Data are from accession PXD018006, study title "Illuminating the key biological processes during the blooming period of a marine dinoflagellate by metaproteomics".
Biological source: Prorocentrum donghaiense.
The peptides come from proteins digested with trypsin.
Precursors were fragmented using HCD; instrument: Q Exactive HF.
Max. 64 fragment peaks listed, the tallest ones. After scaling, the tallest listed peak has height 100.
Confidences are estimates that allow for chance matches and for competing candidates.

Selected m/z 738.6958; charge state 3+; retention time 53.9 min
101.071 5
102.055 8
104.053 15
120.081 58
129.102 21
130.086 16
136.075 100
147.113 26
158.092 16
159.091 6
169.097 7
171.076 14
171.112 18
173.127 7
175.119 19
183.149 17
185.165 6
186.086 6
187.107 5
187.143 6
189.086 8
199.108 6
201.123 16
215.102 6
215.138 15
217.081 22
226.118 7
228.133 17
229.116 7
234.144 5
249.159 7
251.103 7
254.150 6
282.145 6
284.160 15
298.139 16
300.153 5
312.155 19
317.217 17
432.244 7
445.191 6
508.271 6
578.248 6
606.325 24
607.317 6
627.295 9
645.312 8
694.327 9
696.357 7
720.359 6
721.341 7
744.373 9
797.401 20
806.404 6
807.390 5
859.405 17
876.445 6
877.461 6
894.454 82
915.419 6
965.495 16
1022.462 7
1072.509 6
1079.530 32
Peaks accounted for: 147.113 y1, 317.217 y3, 432.244 y4, 696.357 y6, 797.401 y7, 894.454 y8, 965.495 y9, 1079.530 y10, 217.081 b2, 445.191 b4, 645.312 b6, 744.373 b7, 859.405 b8, 1022.462 b9, 129.102 y1-H2O, 130.086 y1-NH3, 876.445 y8-H2O, 312.155 b3-H2O, 627.295 b6-H2O, 189.086 a2, 158.092 int. NA-CO, 169.097 int. AP, 171.112 int. GL, 173.127 int. SL-CO, 186.086 int. NA, 187.107 int. VD-CO, 187.143 int. TI-CO, 199.108 int. PT, 201.123 int. SL, 215.102 int. VD, 215.138 int. TI, 228.133 int. IN, 229.116 int. ID, 282.145 int. PTT-H2O, 300.153 int. PTT, 578.248 int. PTTYD, 136.075 imm Y
Putative IDs: {"N[Deamidated]TIDSLVDYINAPTTYDGLK": "secure"}
Mods: deamidation on N1
Molecular formula: C98H152N22O36
Error: -3.8 ppm
Explained intensity: 67%
Backbone bonds with an ion: 14 of 19
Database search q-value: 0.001
Measured neutral mass: 2213.066 Da
Order not fixed by the main ion series: N1-T2, I3-D4, S5-L6, T15-Y16, G18-L19